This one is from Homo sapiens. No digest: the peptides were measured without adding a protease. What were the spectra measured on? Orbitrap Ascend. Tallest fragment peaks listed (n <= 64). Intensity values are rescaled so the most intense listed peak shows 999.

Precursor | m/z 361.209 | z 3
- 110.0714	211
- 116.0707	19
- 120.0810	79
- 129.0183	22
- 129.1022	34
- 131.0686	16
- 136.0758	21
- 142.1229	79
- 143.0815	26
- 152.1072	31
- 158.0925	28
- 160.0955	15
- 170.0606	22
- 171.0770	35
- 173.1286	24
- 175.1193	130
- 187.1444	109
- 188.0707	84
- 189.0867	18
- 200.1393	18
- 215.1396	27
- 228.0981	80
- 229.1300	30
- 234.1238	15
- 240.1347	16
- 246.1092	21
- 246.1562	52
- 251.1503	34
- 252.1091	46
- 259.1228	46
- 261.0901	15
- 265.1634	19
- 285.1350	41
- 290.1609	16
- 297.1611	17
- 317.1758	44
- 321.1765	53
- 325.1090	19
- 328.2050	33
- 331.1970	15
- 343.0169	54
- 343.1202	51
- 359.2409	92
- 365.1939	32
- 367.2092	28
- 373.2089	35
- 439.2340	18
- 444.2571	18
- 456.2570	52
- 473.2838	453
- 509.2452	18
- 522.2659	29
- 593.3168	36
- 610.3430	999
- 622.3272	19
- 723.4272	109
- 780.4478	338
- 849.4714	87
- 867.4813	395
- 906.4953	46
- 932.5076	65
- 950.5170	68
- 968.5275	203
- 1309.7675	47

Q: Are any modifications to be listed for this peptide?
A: Nope.

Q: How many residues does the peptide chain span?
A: It contains 10 residues.

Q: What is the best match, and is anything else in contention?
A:
* ITSGLHNIAR	confident

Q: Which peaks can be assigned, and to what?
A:
  175.1193 y1
  246.1562 y2
  359.2409 y3
  473.2838 y4
  610.3430 y5
  723.4272 y6
  780.4478 y7
  867.4813 y8
  968.5275 y9
  215.1396 b2
  158.0925 y1-NH3
  229.1300 y2-NH3
  456.2570 y4-NH3
  593.3168 y5-NH3
  297.1611 y5-NH3++
  849.4714 y8-H2O
  950.5170 y9-H2O
  187.1444 a2
  171.0770 internal TS-H2O
  189.0867 internal TS
  228.0981 internal TSG-H2O
  246.1092 internal TSG
  251.1503 internal LH
  252.1091 internal HN
  365.1939 internal LHN
  110.0714 immonium H

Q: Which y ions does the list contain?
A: y1, y2, y3, y4, y5, y6, y7, y8 and y9.